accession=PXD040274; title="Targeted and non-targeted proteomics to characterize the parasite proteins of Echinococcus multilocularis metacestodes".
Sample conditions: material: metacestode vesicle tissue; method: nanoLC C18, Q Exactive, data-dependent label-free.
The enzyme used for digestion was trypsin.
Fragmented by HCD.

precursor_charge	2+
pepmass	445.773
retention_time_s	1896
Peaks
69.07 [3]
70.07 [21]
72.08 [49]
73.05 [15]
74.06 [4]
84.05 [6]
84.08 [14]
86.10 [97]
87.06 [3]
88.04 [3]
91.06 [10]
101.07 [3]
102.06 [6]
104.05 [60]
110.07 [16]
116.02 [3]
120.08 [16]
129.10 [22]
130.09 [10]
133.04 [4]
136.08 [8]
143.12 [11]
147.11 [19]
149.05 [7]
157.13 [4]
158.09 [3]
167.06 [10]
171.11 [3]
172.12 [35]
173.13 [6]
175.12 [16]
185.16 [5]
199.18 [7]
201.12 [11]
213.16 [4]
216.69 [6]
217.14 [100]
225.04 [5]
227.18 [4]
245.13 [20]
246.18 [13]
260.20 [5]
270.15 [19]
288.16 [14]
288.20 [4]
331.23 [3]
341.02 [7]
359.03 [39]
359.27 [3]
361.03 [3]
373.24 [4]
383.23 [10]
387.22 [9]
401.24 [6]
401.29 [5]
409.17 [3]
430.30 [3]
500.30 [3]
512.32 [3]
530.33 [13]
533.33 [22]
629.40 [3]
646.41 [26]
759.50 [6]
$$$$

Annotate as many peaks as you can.
72.08: immonium V
84.08: immonium K-NH3
86.10: immonium L/I
104.05: immonium M
129.10: y1-H2O
130.09: y1-NH3
147.11: y1
173.13: int. IS-CO
185.16: int. LV-CO
199.18: int. LI-CO
201.12: int. IS
213.16: int. LV
217.14: a2
227.18: int. LI
245.13: b2
246.18: y2
270.15: int. ISS-H2O
288.16: int. ISS
359.27: y3
387.22: int. SSLV
401.24: int. LISS
533.33: y5
646.41: y6
759.50: y7

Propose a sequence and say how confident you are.
MLISSLVK (99%)